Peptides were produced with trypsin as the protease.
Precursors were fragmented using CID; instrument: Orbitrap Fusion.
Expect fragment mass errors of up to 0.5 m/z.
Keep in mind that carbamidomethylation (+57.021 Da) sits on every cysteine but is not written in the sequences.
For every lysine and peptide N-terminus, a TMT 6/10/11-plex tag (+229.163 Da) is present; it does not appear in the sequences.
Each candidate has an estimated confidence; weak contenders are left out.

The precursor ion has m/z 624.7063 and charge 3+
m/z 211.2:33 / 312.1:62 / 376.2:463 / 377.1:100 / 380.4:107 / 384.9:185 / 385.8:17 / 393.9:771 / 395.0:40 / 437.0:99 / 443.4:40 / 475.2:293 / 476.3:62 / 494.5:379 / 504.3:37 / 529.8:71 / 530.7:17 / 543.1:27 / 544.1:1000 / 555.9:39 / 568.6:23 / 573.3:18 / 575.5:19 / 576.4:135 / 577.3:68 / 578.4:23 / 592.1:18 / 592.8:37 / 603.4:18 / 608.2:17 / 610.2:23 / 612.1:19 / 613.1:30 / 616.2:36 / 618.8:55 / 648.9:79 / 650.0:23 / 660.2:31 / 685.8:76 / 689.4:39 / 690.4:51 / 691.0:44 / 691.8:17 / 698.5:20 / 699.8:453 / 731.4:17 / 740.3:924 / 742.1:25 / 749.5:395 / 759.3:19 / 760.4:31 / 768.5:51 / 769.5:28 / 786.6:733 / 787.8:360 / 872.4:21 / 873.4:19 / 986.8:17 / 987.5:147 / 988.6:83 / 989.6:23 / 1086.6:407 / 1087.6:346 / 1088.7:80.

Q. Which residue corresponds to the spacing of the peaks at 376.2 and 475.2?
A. The residue matching the gap of 99.0 is valine (V), residue mass 99.1.

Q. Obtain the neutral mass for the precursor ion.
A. The calculation (m/z − 1.00728) × 3 returns 1871.097 Da.

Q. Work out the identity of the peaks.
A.
376.2,y1
377.1,y1 M+1
380.4,b5^2
384.9,y5-H2O^2
393.9,y5^2
437.0,b6^2
443.4,y6^2
475.2,y2
476.3,y2 M+1
494.5,b7^2
504.3,a3
544.1,b8^2
576.4,y3
577.3,y3 M+1
648.9,b10^2
660.2,b4
689.4,y4
690.4,b11-H2O^2
699.8,b11^2
768.5,y5-H2O
786.6,y5
872.4,b6
987.5,b7
988.6,b7 M+1
1086.6,b8
1087.6,b8 M+1

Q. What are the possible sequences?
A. {"GMNQVLDVPLTVK": "very high, 99%"}